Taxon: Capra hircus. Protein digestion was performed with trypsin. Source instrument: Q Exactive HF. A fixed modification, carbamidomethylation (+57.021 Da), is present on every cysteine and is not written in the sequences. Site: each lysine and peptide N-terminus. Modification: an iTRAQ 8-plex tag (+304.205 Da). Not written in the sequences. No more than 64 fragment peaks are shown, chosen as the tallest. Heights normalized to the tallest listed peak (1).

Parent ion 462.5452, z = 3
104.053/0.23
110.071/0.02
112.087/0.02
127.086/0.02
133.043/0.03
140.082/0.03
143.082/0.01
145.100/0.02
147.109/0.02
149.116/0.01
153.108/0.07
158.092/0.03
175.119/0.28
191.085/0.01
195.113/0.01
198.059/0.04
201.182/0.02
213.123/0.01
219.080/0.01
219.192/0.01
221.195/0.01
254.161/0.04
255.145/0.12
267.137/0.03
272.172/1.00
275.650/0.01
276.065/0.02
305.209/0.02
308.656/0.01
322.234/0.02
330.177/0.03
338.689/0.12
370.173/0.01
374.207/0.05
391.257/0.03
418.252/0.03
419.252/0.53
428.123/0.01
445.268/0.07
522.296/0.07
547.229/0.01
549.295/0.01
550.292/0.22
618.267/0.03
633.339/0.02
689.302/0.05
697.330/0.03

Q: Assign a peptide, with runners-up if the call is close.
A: NMM(+15.99)AACDPR
Confidence in the match: 0.99

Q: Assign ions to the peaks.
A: 272.172 [y_2], 419.252 [b_1], 175.119 [y_1], 104.053 [M immonium], 550.292 [b_2], 255.145 [y_2-NH3], 522.296 [a_2], 689.302 [y_6], 254.161 [y_2-H2O], 158.092 [y_1-NH3], 697.330 [b_3], 391.257 [a_1], 133.043 [C(cam) immonium], 618.267 [y_5], 112.087 [R-NH3 immonium], 276.065 [internal-CD], 219.080 [internal-M(+15.99)A], 547.229 [y_4], 191.085 [internal-M(+15.99)A-CO], 370.173 [y_3-NH3], 143.082 [internal-AA]